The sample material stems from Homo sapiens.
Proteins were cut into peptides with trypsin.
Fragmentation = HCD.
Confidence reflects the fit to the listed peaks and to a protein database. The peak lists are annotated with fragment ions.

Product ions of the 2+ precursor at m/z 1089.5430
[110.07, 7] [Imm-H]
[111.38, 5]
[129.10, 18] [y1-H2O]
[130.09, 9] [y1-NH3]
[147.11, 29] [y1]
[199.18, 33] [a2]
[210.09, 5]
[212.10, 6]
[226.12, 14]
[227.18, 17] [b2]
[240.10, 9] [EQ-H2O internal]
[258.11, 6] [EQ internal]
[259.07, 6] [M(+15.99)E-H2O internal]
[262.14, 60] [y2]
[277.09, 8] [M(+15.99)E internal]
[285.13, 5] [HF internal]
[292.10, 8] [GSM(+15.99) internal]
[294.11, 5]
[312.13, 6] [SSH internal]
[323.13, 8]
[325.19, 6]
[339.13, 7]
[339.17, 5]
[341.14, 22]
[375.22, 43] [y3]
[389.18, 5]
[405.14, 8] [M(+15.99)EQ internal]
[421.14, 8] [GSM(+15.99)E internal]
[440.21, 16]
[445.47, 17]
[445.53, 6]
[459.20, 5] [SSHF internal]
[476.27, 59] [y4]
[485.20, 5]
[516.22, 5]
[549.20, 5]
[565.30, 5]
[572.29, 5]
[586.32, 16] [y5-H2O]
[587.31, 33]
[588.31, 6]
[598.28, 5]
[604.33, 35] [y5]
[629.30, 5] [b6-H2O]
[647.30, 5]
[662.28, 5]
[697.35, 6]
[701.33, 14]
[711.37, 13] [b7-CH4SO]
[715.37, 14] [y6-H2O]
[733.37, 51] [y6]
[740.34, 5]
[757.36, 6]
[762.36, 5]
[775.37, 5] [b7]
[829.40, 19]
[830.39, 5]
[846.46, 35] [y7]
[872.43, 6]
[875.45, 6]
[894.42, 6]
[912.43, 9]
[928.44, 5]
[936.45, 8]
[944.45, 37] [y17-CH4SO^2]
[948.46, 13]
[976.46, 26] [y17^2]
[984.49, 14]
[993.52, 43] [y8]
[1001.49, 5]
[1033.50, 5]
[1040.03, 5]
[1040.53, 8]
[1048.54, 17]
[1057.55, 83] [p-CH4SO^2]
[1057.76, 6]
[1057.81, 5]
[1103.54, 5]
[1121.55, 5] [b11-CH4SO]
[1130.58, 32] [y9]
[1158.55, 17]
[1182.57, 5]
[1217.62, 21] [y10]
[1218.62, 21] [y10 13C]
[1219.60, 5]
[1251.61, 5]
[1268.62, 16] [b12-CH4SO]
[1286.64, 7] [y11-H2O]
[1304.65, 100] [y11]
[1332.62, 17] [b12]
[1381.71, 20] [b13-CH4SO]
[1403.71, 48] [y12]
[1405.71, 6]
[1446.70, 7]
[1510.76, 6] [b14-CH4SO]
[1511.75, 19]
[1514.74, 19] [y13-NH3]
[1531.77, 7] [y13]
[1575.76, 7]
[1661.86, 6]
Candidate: LLGSM(+15.99)EQVSSHFLEQTLDK, 0.99
Theoretical neutral mass: 2177.0674 Da
Mass error: +1.8 ppm
Explained intensity: 69%
Bond coverage: 14 of 18
Organism: Homo sapiens
Precursor neutral mass: 2177.071 Da
Order not fixed by the main ion series: G3-E6